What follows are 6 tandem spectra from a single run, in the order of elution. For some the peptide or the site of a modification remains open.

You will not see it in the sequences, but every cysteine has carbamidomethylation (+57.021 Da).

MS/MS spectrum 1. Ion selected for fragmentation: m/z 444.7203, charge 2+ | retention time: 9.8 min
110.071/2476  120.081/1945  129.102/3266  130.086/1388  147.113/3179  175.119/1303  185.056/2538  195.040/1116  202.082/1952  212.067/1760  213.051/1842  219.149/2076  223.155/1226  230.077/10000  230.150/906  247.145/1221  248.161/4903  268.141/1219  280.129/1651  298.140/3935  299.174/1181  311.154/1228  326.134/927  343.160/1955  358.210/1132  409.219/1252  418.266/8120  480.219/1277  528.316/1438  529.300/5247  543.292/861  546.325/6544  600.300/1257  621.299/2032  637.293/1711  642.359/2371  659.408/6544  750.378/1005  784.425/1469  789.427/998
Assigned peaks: 175.12 is y1+ +R; 409.22 is y3+ +FS; 621.30 is y5+ +PD; 311.15 is y5++; 268.14 is b2+ +[Gln->pyro-Glu]-QR; 480.22 is b4+ +PD; 120.08 is F immonium
Suggested sequence: [Gln->pyro-Glu]-QRPDFSR
Estimated confidence: fairly high
Chemical formula: C38H57N13O12; Bonds covered: 3 of 6; Measured neutral mass: 887.426 Da

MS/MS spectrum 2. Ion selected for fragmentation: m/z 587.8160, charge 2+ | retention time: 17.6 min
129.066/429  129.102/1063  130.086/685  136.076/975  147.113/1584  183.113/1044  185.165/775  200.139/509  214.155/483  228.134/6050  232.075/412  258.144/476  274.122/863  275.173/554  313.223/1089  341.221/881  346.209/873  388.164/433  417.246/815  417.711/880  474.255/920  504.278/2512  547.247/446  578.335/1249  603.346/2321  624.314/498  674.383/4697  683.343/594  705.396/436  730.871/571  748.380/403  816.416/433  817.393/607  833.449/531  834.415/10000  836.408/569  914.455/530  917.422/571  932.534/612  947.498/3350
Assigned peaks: 147.11 is y1+ +K; 275.17 is y2+ +Q; 346.21 is y3+ +A; 417.25 is y4+ +A; 504.28 is y5+ +S; 603.35 is y6+ +V; 674.38 is y7+ +A; 834.42 is y8+ +C; 417.71 is y8++; 947.50 is y9+ +I; 474.26 is y9++; 129.07 is b2+ +AG; 228.13 is b3+ +V; 341.22 is b4+ +I; 129.10 is y1-H2O+; 130.09 is y1-NH3+; 258.14 is y2-NH3+; 817.39 is y8-NH3+; 200.14 is a3+; 313.22 is a4+; 232.08 is internal CA; 274.12 is internal IC
Suggested sequence: AGVICAVSAAQK
Estimated confidence: high
Chemical formula: C49H87N15O16S; Bonds covered: 10 of 11; Measured neutral mass: 1173.617 Da

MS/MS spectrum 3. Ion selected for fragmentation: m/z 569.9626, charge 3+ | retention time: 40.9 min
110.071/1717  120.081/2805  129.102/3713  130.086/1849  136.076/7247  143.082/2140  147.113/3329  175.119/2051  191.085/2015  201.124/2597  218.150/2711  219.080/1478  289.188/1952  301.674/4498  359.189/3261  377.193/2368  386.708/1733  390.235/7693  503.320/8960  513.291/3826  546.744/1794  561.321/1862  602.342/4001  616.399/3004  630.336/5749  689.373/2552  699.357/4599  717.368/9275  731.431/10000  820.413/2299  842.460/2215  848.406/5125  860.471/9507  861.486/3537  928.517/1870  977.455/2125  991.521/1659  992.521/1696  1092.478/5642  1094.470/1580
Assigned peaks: 147.11 is y1+ +K; 218.15 is y2+ +A; 289.19 is y3+ +A; 390.24 is y4+ +T; 503.32 is y5+ +I; 616.40 is y6+ +I; 731.43 is y7+ +D; 860.47 is y8+ +E; 991.52 is y9+ +M; 377.19 is b3+ +YGR; 630.34 is b6+ +PGV; 717.37 is b7+ +S; 359.19 is b7++; 848.41 is b8+ +M; 977.46 is b9+ +E; 1092.48 is b10+ +D; 546.74 is b10++; 129.10 is y1-H2O+; 130.09 is y1-NH3+; 201.12 is y2-NH3+; 842.46 is y8-H2O+; 699.36 is b7-H2O+; 602.34 is a6+; 689.37 is a7+; 820.41 is a8+; 143.08 is internal AA; 191.09 is internal SM-CO; 219.08 is internal SM; 136.08 is Y immonium; 992.52 is y9+ 13C
Suggested sequence: YGRPGVSMEDIITAAK
Estimated confidence: high
Chemical formula: C74H122N20O24S; Bonds covered: 11 of 15; Measured neutral mass: 1706.866 Da

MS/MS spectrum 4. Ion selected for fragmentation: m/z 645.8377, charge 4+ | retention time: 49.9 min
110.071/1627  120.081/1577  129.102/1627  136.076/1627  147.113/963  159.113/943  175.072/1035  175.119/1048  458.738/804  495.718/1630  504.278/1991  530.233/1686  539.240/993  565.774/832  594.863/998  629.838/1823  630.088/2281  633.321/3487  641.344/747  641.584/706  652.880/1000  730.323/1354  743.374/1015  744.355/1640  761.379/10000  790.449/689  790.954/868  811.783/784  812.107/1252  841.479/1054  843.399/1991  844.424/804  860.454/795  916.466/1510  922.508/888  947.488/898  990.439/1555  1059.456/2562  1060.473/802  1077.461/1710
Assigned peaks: 147.11 is y1+ +K; 594.86 is y11++; 790.45 is y14++ +YLD; 922.51 is y16++ +YT; 811.78 is y21+++; 129.10 is y1-H2O+; 629.84 is parent-CH4SO++++; 641.34 is parent-H2O++++; 641.58 is parent-NH3++++; 110.07 is H immonium; 120.08 is F immonium; 136.08 is Y immonium; 630.09 is parent-CH4SO++++ 13C; 790.95 is y14++ 13C
Suggested sequence: M[Oxidation]PNQLHYTYLDTFGRPVLVATK
Estimated confidence: low
Measured neutral mass: 2579.322 Da

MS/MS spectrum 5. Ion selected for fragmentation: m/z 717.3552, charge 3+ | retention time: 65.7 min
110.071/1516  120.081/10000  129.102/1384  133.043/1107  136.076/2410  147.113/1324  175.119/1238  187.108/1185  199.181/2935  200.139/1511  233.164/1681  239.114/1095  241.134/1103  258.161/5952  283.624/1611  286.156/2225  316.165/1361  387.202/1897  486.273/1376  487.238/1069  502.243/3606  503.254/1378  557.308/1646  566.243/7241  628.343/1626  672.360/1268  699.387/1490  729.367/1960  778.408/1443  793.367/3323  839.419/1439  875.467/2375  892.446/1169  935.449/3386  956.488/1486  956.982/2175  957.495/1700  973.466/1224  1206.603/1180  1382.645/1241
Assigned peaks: 175.12 is y1+ +R; 566.24 is y4+ +PM[Oxidation]M[Oxidation]; 283.62 is y4++; 793.37 is y6+ +NI; 892.45 is y7+ +V; 286.16 is b2+ +WV; 672.36 is b6+; 502.24 is y4-CH4SO+; 258.16 is a2+; 316.17 is internal PFA; 387.20 is internal PFAA; 486.27 is internal PFAAV; 487.24 is internal CVNI; 557.31 is internal PFAAVA; 120.08 is F immonium; 133.04 is C(cam) immonium
Suggested sequence: WVPFAAVAAANCVNIPM[Oxidation]M[Oxidation]R
Estimated confidence: fairly high
Chemical formula: C95H148N26O25S3; Bonds covered: 6 of 18; Measured neutral mass: 2149.044 Da

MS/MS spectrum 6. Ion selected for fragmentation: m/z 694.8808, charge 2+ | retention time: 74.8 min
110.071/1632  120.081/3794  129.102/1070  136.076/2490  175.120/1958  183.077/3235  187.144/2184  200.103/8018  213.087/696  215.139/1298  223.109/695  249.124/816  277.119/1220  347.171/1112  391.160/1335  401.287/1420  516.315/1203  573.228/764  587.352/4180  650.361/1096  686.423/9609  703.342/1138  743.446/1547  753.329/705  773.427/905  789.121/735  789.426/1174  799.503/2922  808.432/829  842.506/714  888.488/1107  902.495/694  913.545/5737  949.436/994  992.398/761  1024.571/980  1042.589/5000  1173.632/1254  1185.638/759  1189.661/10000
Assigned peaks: 175.12 is y1+ +R; 401.29 is y3+ +LI; 516.32 is y4+ +D; 587.35 is y5+ +A; 686.42 is y6+ +V; 799.50 is y7+ +I; 913.55 is y8+ +N; 1042.59 is y9+ +E; 1189.66 is y10+ +F; 200.10 is b2+ +AQ; 347.17 is b3+ +F; 703.34 is b6+ +ENI; 1024.57 is y9-H2O+; 650.36 is y11-H2O++; 183.08 is b2-NH3+; 573.23 is b5-NH3+; 249.12 is internal FE-CO; 277.12 is internal FE; 391.16 is internal FEN; 120.08 is F immonium
Suggested sequence: AQFENIVADLIR
Estimated confidence: high
Chemical formula: C62H101N17O19; Bonds covered: 9 of 11; Measured neutral mass: 1387.747 Da

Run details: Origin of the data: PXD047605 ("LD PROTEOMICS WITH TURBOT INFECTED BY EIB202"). This sample is of Scophthalmus maximus origin. Sample conditions: material: liver lipid droplets; time: 48 hours post-injection; treatment: PBS injection (control). Enzymatic digestion was performed using trypsin. The peptide ions were fragmented by HCD; the mass spectrometer was Q Exactive HF.